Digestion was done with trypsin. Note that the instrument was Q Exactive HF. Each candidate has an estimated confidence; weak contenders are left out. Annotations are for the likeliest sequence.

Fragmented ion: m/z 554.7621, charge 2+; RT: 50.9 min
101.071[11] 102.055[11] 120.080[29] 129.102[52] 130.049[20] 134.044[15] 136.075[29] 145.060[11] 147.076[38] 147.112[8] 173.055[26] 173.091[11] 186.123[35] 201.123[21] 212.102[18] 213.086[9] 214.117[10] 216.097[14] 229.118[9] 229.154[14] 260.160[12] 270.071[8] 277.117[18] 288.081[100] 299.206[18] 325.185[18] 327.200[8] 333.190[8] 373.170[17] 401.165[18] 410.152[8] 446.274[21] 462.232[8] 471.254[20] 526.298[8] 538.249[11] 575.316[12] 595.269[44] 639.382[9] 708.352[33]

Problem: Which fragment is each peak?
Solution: 134.044: y1 +D | 410.152: y3 +FE | 538.249: y4 +K | 595.269: y5 +G | 708.352: y6 +L | 173.055: b2 +DG | 288.081: b3 +D | 401.165: b4 +I | 270.071: b3-H2O | 145.060: a2 | 373.170: a4 | 299.206: int LGK | 333.190: int GKF | 446.274: int LGKF | 462.232: int GKFE | 102.055: immonium E | 120.080: immonium F

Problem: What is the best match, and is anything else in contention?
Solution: {"DGDILGKFED": "99%"}

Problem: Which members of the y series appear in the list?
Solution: y1, y3, y4, y5 and y6.

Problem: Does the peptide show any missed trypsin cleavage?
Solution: 1, after K7.

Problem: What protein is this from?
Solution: 10 kDa heat shock protein, mitochondrial (LOC116296732, A0A6P8I6K1, Actinia tenebrosa), residues 92 to 101.